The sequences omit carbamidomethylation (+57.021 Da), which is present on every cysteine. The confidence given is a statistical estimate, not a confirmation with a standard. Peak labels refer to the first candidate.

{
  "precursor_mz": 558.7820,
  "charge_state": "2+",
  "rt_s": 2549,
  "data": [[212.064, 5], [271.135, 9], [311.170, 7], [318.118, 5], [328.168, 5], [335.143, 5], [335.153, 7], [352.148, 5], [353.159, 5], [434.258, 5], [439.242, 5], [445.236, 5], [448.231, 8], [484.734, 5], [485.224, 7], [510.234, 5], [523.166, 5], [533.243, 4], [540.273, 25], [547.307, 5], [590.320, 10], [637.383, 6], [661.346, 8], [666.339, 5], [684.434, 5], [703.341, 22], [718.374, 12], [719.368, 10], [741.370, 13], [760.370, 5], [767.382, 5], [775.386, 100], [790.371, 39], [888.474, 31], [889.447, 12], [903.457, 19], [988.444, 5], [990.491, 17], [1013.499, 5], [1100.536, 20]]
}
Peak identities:
* 335.153 = y2 +CR
* 448.231 = y3 +I
* 547.307 = y4 +V
* 661.346 = y5 +N
* 718.374 = y6 +G
* 775.386 = y7 +G
* 888.474 = y8 +L
* 318.118 = y2-NH3
* 212.064 = b2-NH3
Peptide matches:
* NNLGGNVICR	0.99
PTMs: only the fixed ones
Formula: C44H77N17O15S
Calculated mass: 1115.5506 Da
Share of listed intensity explained: 38%
Bonds covered: 7 of 9
Source protein: Small ribosomal subunit protein uS8m (mrps8, O74956)
Protein positions: 141-150
Precursor neutral mass: 1115.549 Da
Order not fixed by the main ion series: C9-R10
Looks chimeric with: QSLSYTYTR, charge 2, m/z 559.78; its peaks: y5 703.341, y6 790.371, y7 903.457, y8 990.491

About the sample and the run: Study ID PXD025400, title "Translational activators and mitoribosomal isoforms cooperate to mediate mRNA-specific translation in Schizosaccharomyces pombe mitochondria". Species: Schizosaccharomyces pombe 927. Conditions of this sample: material: mitochondria; extract: anti-cMyc immunoprecipitate. Digestion: trypsin. The measurements were made on timsTOF Pro.